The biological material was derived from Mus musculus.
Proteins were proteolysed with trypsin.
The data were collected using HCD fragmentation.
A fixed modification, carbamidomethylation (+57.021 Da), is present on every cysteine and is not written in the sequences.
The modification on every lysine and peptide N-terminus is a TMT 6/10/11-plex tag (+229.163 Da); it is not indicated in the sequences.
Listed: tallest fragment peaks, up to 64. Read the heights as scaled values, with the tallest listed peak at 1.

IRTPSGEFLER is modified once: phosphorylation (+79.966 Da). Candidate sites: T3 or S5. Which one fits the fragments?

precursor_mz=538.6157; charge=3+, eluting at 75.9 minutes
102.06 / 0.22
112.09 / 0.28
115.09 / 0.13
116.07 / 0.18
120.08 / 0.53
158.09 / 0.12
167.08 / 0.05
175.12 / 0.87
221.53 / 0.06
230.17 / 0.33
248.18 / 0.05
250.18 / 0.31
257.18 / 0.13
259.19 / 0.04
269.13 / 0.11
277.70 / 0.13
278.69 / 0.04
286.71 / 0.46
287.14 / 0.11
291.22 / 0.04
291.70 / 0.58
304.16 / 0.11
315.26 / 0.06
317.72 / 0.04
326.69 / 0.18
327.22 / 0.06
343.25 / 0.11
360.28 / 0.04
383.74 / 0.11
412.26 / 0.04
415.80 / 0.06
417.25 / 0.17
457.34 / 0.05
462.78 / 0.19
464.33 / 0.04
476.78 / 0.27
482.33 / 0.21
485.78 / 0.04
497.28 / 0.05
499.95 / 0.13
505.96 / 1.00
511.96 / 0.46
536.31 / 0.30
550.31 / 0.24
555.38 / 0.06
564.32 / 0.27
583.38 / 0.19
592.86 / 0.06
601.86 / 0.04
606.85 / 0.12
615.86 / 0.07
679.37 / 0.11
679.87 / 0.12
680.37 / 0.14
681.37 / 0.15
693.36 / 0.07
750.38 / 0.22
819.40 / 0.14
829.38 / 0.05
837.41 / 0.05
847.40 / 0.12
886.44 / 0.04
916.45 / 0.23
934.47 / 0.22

It is on T3, making the peptide IRT(+79.97)PSGEFLER. Fits T3, not S5: b3 at 680.37, y7 at 837.41 and y8 at 934.47.

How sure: 0.99
Peak assignments: imm. E = 102.06 | imm. R-17 = 112.09 | imm. F = 120.08 | y1-17 = 158.09 | y1 = 175.12 | tag ion = 230.17 | b2(2+) = 250.18 | y2-17 = 287.14 | b3-98(2+) = 291.70 | y2 = 304.16 | a1 = 315.26 | b1 = 343.25 | b5-98(2+) = 383.74 | b6-98(2+) = 412.26 | y3 = 417.25 | b7-98(2+) = 476.78 | b2-17 = 482.33 | p-98(3+) = 505.96 | b8-98(2+) = 550.31 | y4 = 564.32 | b9-98(2+) = 606.85 | b3 = 680.37 | y5 = 693.36 | y6 = 750.38 | y7-18 = 819.40 | y7 = 837.41 | y8-18 = 916.45 | y8 = 934.47